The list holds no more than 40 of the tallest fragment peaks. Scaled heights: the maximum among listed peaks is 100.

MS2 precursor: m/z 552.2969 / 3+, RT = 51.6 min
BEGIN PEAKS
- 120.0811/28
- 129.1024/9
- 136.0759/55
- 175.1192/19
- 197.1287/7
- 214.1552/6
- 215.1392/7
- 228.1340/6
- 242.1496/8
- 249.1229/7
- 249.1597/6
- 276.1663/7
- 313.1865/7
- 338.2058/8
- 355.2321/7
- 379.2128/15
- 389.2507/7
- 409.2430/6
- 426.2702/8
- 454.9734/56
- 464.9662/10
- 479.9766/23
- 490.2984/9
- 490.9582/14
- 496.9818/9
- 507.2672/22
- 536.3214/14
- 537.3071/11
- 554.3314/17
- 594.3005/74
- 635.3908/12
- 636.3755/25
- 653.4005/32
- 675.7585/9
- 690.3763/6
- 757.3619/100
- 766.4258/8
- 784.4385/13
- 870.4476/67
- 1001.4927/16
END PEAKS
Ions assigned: 120.0811 (Imm-F), 136.0759 (Imm-Y), 175.1192 (y1), 214.1552 (a2), 228.1340 (int QV), 242.1496 (b2), 313.1865 (int IAQ), 338.2058 (b3-NH3), 355.2321 (b3), 379.2128 (y3), 409.2430 (b4-NH3), 426.2702 (b4), 507.2672 (y4), 536.3214 (b5-H2O), 537.3071 (b5-NH3), 554.3314 (b5), 594.3005 (y5), 635.3908 (b6-H2O), 636.3755 (b6-NH3), 653.4005 (b6), 757.3619 (y6), 766.4258 (b7-H2O), 784.4385 (b7), 870.4476 (y7), 1001.4927 (y8)
Plausible peptides: {"QLIAQVMLYSQGFR via the M+1 peak": "90%"}
Mods: none | Protein: Cytoplasmic dynein 1 heavy chain 1 (DYNC1H1, Q14204) | Taxon: Homo sapiens

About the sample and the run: Material from Homo sapiens was analysed. The protein sample was treated with trypsin for digestion. The experiment used HCD for fragmentation.